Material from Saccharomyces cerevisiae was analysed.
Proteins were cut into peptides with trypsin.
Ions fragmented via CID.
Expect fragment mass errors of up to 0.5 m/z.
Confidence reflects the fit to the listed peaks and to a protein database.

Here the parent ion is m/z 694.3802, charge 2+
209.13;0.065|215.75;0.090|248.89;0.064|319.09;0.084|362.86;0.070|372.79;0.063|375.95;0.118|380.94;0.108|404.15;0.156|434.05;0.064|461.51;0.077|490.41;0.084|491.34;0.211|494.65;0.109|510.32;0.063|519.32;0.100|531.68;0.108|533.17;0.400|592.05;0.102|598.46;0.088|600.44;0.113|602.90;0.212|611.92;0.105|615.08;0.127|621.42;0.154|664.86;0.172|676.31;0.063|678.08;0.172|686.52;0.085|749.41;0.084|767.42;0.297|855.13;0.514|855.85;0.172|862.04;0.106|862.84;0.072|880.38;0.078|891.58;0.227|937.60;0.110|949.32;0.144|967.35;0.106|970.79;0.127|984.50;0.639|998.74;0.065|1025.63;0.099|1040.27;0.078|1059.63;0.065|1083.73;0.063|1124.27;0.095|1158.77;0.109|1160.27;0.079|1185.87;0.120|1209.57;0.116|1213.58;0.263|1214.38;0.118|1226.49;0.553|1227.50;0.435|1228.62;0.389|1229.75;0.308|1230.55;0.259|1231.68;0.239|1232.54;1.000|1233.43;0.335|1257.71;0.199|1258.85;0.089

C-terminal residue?
It is arginine (R).

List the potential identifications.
{"[iTRAQ8plex]-VEFSIGFER": "99%"}

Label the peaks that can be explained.
y8: 984.50
y7: 855.13
b2: 533.17
b4: 767.42
b8: 1213.58
b1: 404.15
y5: 621.42
b8 iso1: 1214.38
b6: 937.60
y8-17: 967.35
b4-18: 749.41
b5: 880.38
y3-17: 434.05